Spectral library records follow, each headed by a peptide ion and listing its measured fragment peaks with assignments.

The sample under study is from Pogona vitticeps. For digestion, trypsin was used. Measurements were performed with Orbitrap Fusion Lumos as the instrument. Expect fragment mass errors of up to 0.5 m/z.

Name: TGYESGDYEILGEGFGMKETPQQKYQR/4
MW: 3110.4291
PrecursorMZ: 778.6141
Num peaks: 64
628.9 173
666.6 251
674.4 160
687.5 189
692.4 196
704.5 308 y5-H2O or y18+++
722.4 194 y5
726.5 167
729.4 160
739.2 184
747.5 311 y12++ or y19+++
760.6 217
767.1 180
770.5 292
793.2 201
801.3 210
817.7 403
820.7 283
832.3 159
840.8 246
843.9 199
849.5 456 y14++
852.0 276
855.4 206
859.2 289
865.5 235
871.3 281
873.6 254
880.5 241
882.5 219
887.8 565 y23+++
889.6 200
893.8 197
899.8 270
908.6 226
912.0 208
914.2 304 y15++
916.6 252
920.1 243
924.9 287
926.7 161
929.4 266
931.4 352
942.8 999 y16++
946.6 238
949.7 277
954.2 168
965.4 269
972.6 320
980.5 191
984.6 233
990.7 211
999.3 894 y17++
1003.2 234
1019.9 204
1029.7 220
1040.2 224
1047.6 182
1055.7 486 y18++
1093.7 164
1115.5 180 b10
1120.3 292 y19++
1201.6 166 y20++
1211.8 215
Estimated probability: 0.99

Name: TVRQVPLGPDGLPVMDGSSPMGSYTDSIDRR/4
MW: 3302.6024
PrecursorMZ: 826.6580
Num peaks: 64
169.1 25
197.2 27
270.2 24
331.3 28 y2
480.3 22
532.4 23 b10++
556.4 27 a5
561.0 73 b11++
567.4 25 b5-NH3
584.4 82 b5
603.7 46
617.5 79 b12++
622.4 31
646.4 38 y5
682.3 27
685.1 28
691.2 156 y19+++
699.5 48 y12++
706.3 25
725.0 21
733.5 21
736.9 26
743.1 42 y13++
745.3 23
750.4 29
754.4 26
758.5 29
763.9 23
766.4 33
772.4 37
776.1 22
782.5 30
786.4 39
794.5 101 b7
809.0 50
815.1 260 y15++
818.2 41
821.1 30
834.6 22
851.6 87 b8
864.2 31
872.5 148 y16++
900.7 28
907.4 27
920.2 27
929.2 27
932.6 30
938.1 291 y17++
965.7 32
987.6 97 y18++
1022.5 25
1027.2 69
1036.2 999 y19++
1056.6 32
1063.6 34 b10
1077.3 24
1120.6 154 b11
1127.6 30
1178.7 21 y22++
1205.7 84 a12
1227.3 32 y23++
1233.7 246 b12
1255.8 34 y24++
1740.7 23
Estimated probability: 0.99